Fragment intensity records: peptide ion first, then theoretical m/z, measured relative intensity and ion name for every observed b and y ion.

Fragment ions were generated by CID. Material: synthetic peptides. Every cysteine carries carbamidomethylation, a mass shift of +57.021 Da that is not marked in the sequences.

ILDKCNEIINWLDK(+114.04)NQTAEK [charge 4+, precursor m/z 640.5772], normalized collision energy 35
- 227.175   3 "b2"
- 437.210   6 "b7²⁺"
- 448.240   2 "y4"
- 466.743   3 "y7²⁺"
- 493.752   5 "b8²⁺"
- 524.257   2 "y8²⁺"
- 525.271   3 "y12³⁺"
- 550.294   3 "b9²⁺"
- 562.965   2 "y13³⁺"
- 576.299   2 "y5"
- 580.799   5 "y9²⁺"
- 607.316   2 "b10²⁺"
- 630.328   1 "b5"
- 673.839   7 "y10²⁺"
- 690.342   2 "y6"
- 700.356   3 "b11²⁺"
- 730.860   20 "y11²⁺"
- 740.036   5 "y17³⁺"
- 744.371   1 "b6"
- 762.051   1 "b18³⁺"
- 778.378   100 "y18³⁺"
- 787.402   25 "y12²⁺"
- 814.411   2 "b13²⁺"
- 816.073   30 "y19³⁺"
- 843.944   9 "y13²⁺"
- 873.413   8 "b7"
- 908.465   1 "y14²⁺"
- 986.498   4 "b8"
- 1047.506   2 "y8"

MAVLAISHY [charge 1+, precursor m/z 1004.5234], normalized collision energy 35
- 302.153   5 "b3"
- 319.140   22 "y2"
- 406.172   55 "y3"
- 415.237   6 "b4"
- 486.274   49 "b5"
- 519.256   30 "y4"
- 590.293   34 "y5"
- 599.359   27 "b6"
- 686.391   19 "b7"
- 703.377   35 "y6"
- 802.446   18 "y7"
- 823.449   100 "b8"
- 873.483   18 "y8"

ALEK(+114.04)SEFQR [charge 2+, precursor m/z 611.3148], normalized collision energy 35
- 175.119   3 "y1"
- 185.128   4 "b2"
- 303.178   11 "y2"
- 314.171   2 "b3"
- 450.246   24 "y3"
- 454.733   17 "y6²⁺"
- 460.230   2 "b7²⁺"
- 519.254   41 "y7²⁺"
- 524.259   4 "b8²⁺"
- 556.309   100 "b4"
- 575.796   14 "y8²⁺"
- 579.289   45 "y4"
- 643.341   10 "b5"
- 666.321   57 "y5"
- 772.384   13 "b6"
- 908.458   24 "y6"
- 919.452   9 "b7"
- 1037.501   12 "y7"
- 1047.510   12 "b8"

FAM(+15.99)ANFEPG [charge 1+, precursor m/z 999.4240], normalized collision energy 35
- 551.228   4 "b5"
- 634.283   4 "y6"
- 698.297   12 "b6"
- 781.319   2 "y7"
- 827.339   100 "b7"
- 924.392   7 "b8"

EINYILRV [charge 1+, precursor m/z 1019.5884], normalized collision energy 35
- 357.177   8 "b3"
- 387.271   3 "y3"
- 500.355   3 "y4"
- 520.240   31 "b4"
- 633.324   21 "b5"
- 663.419   9 "y5"
- 746.408   6 "b6"
- 777.462   4 "y6"
- 890.546   100 "y7"
- 902.509   87 "b7"

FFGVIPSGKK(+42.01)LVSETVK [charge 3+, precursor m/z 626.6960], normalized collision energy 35
- 295.144   9 "b2"
- 352.166   4 "b3"
- 451.234   7 "b4"
- 473.284   1 "y8²⁺"
- 537.332   1 "y9²⁺"
- 552.316   2 "b10²⁺"
- 563.304   2 "y5"
- 564.318   11 "b5"
- 608.858   2 "b11²⁺"
- 609.359   4 "y11²⁺"
- 658.392   45 "b12²⁺"
- 662.372   3 "y6"
- 714.427   37 "y13²⁺"
- 763.961   4 "y14²⁺"
- 775.456   1 "y7"
- 792.472   100 "y15²⁺"
- 866.488   5 "b16²⁺"

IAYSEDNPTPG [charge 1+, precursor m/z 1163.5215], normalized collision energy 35
- 371.193   3 "y4"
- 485.235   4 "y5"
- 564.266   1 "b5"
- 600.262   3 "y6"
- 679.293   4 "b6"
- 729.305   1 "y7"
- 793.336   44 "b7"
- 816.337   10 "y8"
- 890.389   6 "b8"
- 979.400   10 "y9"
- 991.437   100 "b9"
- 1088.490   6 "b10"

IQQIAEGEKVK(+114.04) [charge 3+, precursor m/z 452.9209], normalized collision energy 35
- 242.150   50 "b2"
- 261.156   26 "y1"
- 309.184   10 "y4²⁺"
- 337.695   48 "y5²⁺"
- 360.224   12 "y2"
- 370.208   29 "b3"
- 402.217   14 "y6²⁺"
- 437.735   29 "y7²⁺"
- 483.293   55 "b4"
- 488.319   28 "y3"
- 494.277   19 "y8²⁺"
- 499.269   3 "b9²⁺"
- 548.803   59 "b10²⁺"
- 554.330   34 "b5"
- 558.306   81 "y9²⁺"
- 617.362   22 "y4"
- 622.336   100 "y10²⁺"
- 674.383   64 "y5"
- 683.372   17 "b6"
- 740.394   3 "b7"
- 803.426   22 "y6"
- 869.436   3 "b8"
- 874.463   7 "y7"

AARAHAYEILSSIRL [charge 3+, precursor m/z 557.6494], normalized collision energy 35
- 201.147   2 "y3²⁺"
- 254.143   2 "b5²⁺"
- 288.203   3 "y2"
- 289.662   6 "b6²⁺"
- 299.183   2 "b3"
- 344.721   2 "y6²⁺"
- 371.193   21 "b7²⁺"
- 401.287   9 "y3"
- 435.714   68 "b8²⁺"
- 488.319   23 "y4"
- 492.257   100 "b9²⁺"
- 507.279   9 "b5"
- 548.799   38 "b10²⁺"
- 575.351   81 "y5"
- 578.316   9 "b6"
- 592.315   14 "b11²⁺"
- 635.831   2 "b12²⁺"
- 686.883   21 "y12²⁺"
- 688.435   53 "y6"
- 741.379   4 "b7"
- 770.423   12 "b14²⁺"
- 801.519   18 "y7"
- 870.422   10 "b8"
- 930.562   9 "y8"
- 983.506   4 "b9"
- 1093.625   1 "y9"

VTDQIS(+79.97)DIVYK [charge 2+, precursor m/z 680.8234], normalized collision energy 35
- 201.123   2 "b2"
- 310.176   15 "y2"
- 316.150   3 "b3"
- 402.681   1 "y6²⁺"
- 409.245   15 "y3"
- 444.209   7 "b4"
- 459.223   3 "y7²⁺"
- 522.329   6 "y4"
- 523.252   8 "y8²⁺"
- 557.293   8 "b5"
- 580.765   15 "y9²⁺"
- 631.289   100 "y10²⁺"
- 637.356   15 "y5"
- 724.291   2 "b6"
- 804.354   24 "y6"
- 839.318   1 "b7"
- 917.438   8 "y7"
- 952.402   5 "b8"
- 1051.471   5 "b9"
- 1160.523   13 "y9"
- 1214.534   4 "b10"
- 1261.571   2 "y10"

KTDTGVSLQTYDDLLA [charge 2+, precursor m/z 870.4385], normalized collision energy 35
- 316.223   1 "y3"
- 345.177   2 "b3"
- 446.225   2 "b4"
- 503.246   2 "b5"
- 546.277   2 "y5"
- 597.804   3 "b11²⁺"
- 602.314   29 "b6"
- 655.317   2 "b12²⁺"
- 689.346   6 "b7"
- 709.340   7 "y6"
- 712.831   9 "b13²⁺"
- 769.373   44 "b14²⁺"
- 802.430   31 "b8"
- 810.388   12 "y7"
- 825.915   100 "b15²⁺"
- 930.489   22 "b9"
- 938.447   12 "y8"
- 1031.537   13 "b10"
- 1051.531   4 "y9"
- 1138.563   15 "y10"
- 1194.600   11 "b11"
- 1294.652   2 "y12"
- 1309.627   4 "b12"
- 1395.700   1 "y13"
- 1424.654   4 "b13"
- 1537.738   10 "b14"